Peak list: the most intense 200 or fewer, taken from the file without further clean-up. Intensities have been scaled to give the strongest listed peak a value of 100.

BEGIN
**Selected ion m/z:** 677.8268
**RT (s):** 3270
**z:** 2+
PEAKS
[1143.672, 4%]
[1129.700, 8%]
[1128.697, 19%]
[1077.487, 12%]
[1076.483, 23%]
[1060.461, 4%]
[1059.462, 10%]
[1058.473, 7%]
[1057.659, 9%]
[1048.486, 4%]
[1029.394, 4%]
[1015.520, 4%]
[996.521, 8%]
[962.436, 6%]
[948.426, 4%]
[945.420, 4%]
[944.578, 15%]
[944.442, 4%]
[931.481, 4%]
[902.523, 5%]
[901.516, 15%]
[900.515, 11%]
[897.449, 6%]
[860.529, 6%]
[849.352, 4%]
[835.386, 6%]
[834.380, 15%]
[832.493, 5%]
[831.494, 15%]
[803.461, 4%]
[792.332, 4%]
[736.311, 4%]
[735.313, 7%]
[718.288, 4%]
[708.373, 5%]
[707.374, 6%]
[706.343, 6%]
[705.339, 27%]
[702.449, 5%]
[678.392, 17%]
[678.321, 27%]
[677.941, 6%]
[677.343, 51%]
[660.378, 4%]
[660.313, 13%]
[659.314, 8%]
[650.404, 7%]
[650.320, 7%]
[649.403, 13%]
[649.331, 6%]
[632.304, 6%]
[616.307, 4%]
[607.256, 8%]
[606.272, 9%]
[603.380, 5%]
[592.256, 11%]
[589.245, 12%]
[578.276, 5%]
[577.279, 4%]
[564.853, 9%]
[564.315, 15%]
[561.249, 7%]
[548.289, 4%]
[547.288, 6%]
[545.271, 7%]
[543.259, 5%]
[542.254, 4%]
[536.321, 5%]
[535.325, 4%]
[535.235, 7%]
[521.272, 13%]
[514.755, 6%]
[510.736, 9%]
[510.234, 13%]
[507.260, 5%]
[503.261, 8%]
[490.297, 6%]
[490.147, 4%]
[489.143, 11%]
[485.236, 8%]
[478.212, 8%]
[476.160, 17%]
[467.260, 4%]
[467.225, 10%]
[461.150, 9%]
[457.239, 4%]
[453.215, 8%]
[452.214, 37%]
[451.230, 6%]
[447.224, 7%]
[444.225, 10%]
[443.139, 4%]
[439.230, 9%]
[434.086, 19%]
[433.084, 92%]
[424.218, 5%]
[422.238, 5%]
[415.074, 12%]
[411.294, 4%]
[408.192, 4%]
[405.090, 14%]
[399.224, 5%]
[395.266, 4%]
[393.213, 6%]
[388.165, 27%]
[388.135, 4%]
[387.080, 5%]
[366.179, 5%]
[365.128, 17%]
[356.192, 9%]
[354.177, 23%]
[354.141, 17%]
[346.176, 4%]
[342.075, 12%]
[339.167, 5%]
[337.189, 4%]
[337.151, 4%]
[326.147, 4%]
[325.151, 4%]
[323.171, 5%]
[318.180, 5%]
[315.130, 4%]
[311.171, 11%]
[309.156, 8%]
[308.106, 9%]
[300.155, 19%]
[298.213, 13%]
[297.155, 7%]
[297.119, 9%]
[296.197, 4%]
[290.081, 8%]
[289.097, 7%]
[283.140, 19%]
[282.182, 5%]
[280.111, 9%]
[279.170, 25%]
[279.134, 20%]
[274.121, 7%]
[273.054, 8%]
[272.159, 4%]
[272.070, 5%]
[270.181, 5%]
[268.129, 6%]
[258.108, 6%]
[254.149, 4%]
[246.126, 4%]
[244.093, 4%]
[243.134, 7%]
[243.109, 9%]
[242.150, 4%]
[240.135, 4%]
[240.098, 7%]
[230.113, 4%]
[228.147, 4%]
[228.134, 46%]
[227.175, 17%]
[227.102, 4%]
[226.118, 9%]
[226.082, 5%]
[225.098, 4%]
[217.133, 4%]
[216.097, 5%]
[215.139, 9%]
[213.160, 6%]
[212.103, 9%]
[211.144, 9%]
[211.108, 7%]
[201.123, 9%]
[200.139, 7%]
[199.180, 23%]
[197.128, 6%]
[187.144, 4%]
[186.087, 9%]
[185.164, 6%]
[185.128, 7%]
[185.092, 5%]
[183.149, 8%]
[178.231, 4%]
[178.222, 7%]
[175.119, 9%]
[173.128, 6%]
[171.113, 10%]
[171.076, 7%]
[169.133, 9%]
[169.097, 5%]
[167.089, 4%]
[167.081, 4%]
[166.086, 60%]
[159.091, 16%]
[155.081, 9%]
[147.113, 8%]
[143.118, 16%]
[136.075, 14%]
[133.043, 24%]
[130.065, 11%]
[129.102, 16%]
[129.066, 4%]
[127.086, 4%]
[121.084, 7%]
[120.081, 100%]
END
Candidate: VQC(cam)FGLEQGGLF (confidence 0.99)
Mods: carbamidomethylation on C3
Elemental formula: C61H91N15O18S
Calculated monoisotopic mass: 1353.6387 Da
Precursor error: +0.2 ppm
Intensity explained: 31%
Bonds covered: 9 of 11
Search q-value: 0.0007
Protein match: Meteorin-like protein (METRNL, Q641Q3)
Protein's organism: Homo sapiens
Cleavage: one end was not made by the enzyme
Peak assignments:
120.081 → imm F
121.084 → imm F M+1
133.043 → imm C(cam)
166.086 → y1
167.089 → y1 M+1
200.139 → a2
211.108 → b2-NH3
228.134 → b2
243.109 → int(QGG)
279.170 → y2
297.119 → int(EQG-H2O)
300.155 → int(GLE)
315.130 → int(EQG)
318.180 → y3-H2O
356.192 → int(QGGL)
365.128 → int(C(cam)FG)
388.165 → b3
393.213 → y4
447.224 → int(FGLE)
478.212 → int(C(cam)FGL)
521.272 → y5
535.235 → b4
592.256 → b5
632.304 → y6-H2O
650.320 → y6
677.343 → a6
705.339 → b6
706.343 → b6 M+1
834.380 → b7
835.386 → b7 M+1
945.420 → b8-NH3
962.436 → b8
1048.486 → a10
1058.473 → b10-H2O
1059.462 → b10-NH3
1060.461 → b10-NH3 M+1
1076.483 → b10
1077.487 → b10 M+1

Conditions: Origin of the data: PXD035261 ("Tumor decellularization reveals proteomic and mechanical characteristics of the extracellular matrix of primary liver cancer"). Taxon: Homo sapiens. Protein cleavage by trypsin. Setup: Orbitrap Fusion Lumos, HCD.